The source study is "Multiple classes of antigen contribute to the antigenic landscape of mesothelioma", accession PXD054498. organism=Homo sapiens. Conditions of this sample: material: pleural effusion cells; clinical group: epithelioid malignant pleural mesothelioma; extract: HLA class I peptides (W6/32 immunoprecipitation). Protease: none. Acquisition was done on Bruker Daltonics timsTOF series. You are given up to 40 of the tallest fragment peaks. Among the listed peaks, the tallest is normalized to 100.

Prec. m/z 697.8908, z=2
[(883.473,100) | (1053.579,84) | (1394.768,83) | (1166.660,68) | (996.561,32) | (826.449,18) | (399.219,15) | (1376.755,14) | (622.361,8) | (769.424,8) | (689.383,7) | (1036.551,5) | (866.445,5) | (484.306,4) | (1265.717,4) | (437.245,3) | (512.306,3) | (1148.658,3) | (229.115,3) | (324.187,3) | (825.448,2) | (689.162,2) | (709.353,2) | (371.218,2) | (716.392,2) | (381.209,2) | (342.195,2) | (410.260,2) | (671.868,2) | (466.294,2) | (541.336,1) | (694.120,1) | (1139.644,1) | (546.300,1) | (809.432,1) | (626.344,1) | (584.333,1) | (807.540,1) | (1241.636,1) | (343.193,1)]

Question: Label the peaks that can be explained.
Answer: 229.115: b2; 324.187: b3-H2O; 342.195: b3; 381.209: b4-H2O; 399.219: b4; 437.245: y3; 484.306: a5; 512.306: b5; 622.361: y5; 626.344: b7; 689.383: precursor-NH3^2+; 769.424: y6; 809.432: y7-NH3; 826.449: y7; 866.445: y8-NH3; 883.473: y8; 996.561: y9; 1036.551: y10-NH3; 1053.579: y10; 1166.660: y11; 1265.717: y12; 1394.768: precursor

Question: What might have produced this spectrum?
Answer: EVIGIGGFGKVYR
Match probability: 0.99

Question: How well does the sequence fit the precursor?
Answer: Error in ppm: -3.4 (calculated m/z 697.8932).

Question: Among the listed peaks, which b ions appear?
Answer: b2, b3, b4, b5 and b7.

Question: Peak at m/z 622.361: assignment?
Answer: You are looking at y5 at m/z 622.361, which corresponds to the last 5 residues (GKVYR), charge 1+.